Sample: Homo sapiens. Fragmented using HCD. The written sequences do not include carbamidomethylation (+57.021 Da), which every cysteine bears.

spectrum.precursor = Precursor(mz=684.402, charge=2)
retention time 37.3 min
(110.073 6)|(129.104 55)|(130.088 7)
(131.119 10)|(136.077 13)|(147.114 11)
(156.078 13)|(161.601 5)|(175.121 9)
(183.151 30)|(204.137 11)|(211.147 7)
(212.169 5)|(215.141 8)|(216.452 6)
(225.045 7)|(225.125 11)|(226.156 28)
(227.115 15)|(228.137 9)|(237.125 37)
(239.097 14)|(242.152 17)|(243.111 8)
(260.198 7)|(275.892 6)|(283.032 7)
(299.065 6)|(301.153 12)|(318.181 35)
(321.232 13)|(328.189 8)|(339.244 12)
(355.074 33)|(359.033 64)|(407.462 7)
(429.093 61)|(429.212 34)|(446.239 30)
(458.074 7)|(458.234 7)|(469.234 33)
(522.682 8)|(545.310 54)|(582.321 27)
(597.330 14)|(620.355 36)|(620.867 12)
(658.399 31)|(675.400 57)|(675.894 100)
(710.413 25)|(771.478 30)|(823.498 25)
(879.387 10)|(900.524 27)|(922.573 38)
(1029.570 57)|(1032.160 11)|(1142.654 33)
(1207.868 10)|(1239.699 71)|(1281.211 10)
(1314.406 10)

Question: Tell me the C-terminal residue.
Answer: Lysine, symbol K.

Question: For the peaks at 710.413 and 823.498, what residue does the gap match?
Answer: The two peaks differ by 113.085; this matches leucine or isoleucine (L/I), residue mass 113.084.

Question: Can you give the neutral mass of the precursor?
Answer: That works out to 1366.789 Da: (m/z − 1.00728) × 2.

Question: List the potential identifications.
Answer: {"KPIEEIIVQNGK": 0.99}

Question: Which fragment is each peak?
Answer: 147.114 y1, 204.137 y2, 318.181 y3, 446.239 y4, 545.310 y5, 658.399 y6, 771.478 y7, 900.524 y8, 1029.570 y9, 1142.654 y10, 1239.699 y11, 620.355 y11^2, 226.156 b2, 339.244 b3, 597.330 b5, 710.413 b6, 823.498 b7, 922.573 b8, 129.104 y1-H2O, 130.088 y1-NH3, 301.153 y3-NH3, 429.212 y4-NH3, 321.232 b3-H2O, 675.400 precursor-H2O^2, 675.894 precursor-NH3^2, 183.151 PI-CO internal, 211.147 PI internal, 228.137 VQ internal, 243.111 QN internal, 469.234 PIEE internal, 582.321 PIEEI internal

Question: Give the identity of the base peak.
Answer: mz=675.894; ion=precursor-NH3^2; description=the whole peptide after loss of ammonia

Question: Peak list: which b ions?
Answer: b2, b3, b5, b6, b7 and b8.